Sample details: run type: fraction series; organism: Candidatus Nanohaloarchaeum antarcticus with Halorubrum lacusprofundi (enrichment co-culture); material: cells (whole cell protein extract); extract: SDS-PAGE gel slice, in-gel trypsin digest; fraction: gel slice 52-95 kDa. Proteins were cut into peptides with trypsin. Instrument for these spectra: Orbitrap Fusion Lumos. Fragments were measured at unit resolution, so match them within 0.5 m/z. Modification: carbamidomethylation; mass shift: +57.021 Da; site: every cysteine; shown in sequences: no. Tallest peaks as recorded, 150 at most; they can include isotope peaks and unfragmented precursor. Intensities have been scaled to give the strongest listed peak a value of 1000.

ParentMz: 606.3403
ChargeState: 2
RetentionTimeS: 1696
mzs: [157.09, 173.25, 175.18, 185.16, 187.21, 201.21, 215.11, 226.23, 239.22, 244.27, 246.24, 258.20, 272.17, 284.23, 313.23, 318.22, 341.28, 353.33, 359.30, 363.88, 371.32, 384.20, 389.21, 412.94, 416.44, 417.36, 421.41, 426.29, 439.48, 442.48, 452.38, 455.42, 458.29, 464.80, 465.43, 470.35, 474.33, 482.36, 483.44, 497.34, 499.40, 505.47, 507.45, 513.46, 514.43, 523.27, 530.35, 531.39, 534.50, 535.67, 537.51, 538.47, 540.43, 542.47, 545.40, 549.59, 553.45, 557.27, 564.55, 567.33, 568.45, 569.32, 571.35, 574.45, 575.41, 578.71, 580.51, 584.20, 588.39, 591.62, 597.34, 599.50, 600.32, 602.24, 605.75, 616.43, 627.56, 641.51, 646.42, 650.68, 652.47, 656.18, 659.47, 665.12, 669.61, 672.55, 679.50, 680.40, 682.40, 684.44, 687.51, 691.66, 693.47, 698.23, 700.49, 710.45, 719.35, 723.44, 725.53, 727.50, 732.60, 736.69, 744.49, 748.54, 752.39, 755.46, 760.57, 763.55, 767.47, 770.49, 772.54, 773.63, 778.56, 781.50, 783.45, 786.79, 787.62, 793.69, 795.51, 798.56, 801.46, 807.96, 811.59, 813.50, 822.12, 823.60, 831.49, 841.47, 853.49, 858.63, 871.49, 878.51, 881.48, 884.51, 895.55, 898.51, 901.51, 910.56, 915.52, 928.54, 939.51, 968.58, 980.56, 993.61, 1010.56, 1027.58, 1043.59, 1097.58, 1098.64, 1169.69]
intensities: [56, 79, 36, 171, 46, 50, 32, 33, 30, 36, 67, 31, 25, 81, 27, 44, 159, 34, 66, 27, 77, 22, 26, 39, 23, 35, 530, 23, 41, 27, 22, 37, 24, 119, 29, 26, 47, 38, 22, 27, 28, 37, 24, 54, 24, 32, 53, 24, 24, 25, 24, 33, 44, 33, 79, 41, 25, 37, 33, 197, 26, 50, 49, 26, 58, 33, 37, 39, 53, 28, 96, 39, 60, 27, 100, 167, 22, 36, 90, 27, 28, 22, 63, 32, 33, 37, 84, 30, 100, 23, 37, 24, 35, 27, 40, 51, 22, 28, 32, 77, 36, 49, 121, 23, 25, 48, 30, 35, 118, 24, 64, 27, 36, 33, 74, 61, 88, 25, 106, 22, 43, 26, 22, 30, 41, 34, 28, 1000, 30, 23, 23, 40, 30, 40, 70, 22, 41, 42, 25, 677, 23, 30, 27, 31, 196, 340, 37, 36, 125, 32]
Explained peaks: 175.18 y1, 185.16 b2, 246.24 y2, 284.23 b3, 341.28 y3-H2O, 353.33 b4-H2O, 359.30 y3, 371.32 b4, 421.41 y8(2+), 464.80 y9(2+), 474.33 y4, 545.40 y5, 597.34 parent-H2O(2+), 616.43 y6, 744.49 y7, 841.47 y8, 853.49 b9, 910.56 y9-H2O, 928.54 y9, 1010.56 y10-NH3, 1027.58 y10, 1098.64 y11
Proposed peptide: IAVSPQAADIAR, very strong
Mods: none; Precursor mass error: -0.8 ppm; Bonds covered: 11 of 11; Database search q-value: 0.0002; Neutral mass: 1210.666 Da; Residues the ladder does not order: none